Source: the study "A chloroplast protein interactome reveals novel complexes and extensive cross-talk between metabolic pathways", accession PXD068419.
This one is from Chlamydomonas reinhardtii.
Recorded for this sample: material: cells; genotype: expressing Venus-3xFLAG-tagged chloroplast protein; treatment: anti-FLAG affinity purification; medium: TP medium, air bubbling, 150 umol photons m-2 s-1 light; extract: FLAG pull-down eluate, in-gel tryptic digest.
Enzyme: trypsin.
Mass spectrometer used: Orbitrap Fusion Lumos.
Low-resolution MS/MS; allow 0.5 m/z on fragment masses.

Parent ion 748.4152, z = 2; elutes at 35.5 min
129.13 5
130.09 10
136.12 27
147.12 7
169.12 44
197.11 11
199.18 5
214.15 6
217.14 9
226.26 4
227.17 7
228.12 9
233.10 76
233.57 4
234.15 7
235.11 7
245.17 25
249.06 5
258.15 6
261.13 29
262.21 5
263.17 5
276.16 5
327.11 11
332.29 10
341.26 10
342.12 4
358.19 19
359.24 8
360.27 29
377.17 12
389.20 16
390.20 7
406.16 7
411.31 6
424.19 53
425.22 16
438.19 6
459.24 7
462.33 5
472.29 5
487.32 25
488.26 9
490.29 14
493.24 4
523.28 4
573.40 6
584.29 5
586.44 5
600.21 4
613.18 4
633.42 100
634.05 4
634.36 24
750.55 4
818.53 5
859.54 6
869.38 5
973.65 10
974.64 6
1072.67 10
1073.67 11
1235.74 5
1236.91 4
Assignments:
| m/z | ion |
|---|---|
| 633.42 | y5 |
| 233.10 | a2 |
| 424.19 | b3 |
| 261.13 | b2 |
| 136.12 | imm. Y |
| 487.32 | y8++ |
| 425.22 | b3 13C |
| 389.20 | y3 |
| 973.65 | y8 |
| 1072.67 | y9 |
| 130.09 | y1-NH3 |
| 406.16 | b3-H2O |
| 147.12 | y1 |
| 258.15 | y2-H2O |
| 974.64 | y8 13C |
| 859.54 | y7 |
| 276.16 | y2 |
| 129.13 | y1-H2O |
| 1235.74 | y10 |
| 1236.91 | y10 13C |
| 523.28 | b4 |
Possible identities:
1. M[Oxidation]LYVNLLPFLEK (99%)
Modifications: oxidation on M1
Chemical formula: C72H114N14O18S
Calculated monoisotopic mass: 1494.8156 Da
Mass error: +0.1 ppm
Matched intensity: 52%
Protein's organism: Chlamydomonas reinhardtii
Neutral mass: 1494.816 Da